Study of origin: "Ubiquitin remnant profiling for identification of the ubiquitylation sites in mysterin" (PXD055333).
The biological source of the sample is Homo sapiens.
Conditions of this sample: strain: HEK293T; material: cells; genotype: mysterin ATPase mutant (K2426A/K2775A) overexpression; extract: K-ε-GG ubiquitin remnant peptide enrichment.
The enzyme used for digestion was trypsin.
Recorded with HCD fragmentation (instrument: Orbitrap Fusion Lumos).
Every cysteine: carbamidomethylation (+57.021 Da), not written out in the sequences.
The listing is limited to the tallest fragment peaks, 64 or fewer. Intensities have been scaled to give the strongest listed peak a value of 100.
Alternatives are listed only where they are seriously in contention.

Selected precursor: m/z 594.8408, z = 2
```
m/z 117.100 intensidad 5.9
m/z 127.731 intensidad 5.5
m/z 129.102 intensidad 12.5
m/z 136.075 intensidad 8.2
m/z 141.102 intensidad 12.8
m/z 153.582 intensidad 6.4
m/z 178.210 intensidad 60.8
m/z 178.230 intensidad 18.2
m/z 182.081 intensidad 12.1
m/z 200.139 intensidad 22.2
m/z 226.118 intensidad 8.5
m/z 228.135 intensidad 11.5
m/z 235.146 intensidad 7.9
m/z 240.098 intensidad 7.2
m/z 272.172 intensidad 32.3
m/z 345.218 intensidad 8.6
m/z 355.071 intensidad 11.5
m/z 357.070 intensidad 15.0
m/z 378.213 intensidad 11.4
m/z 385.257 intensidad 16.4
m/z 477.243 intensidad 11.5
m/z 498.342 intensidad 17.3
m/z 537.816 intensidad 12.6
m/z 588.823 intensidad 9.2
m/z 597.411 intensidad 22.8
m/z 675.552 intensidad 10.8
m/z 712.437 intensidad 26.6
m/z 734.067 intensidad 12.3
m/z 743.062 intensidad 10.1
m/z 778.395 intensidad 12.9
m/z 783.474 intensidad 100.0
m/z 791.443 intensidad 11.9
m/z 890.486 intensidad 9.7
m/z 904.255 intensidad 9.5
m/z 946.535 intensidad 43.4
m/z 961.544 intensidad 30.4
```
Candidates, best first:
- K[GG]YADVIIPR (very strong)
Modified residues: a diglycine remnant of ubiquitin on K1 | Calculated monoisotopic mass: 1187.6663 Da | Precursor mass error: +0.7 ppm | Matched intensity: 45% | Backbone bonds with an ion: 7 of 8 | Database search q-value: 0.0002 | Measured neutral mass: 1187.667 Da | Residues the ladder does not order: P8-R9
What each peak is:
m/z 136.08: imm Y
m/z 272.17: y2
m/z 378.21: a2
m/z 385.26: y3
m/z 477.24: b3
m/z 498.34: y4
m/z 597.41: y5
m/z 712.44: y6
m/z 783.47: y7
m/z 946.54: y8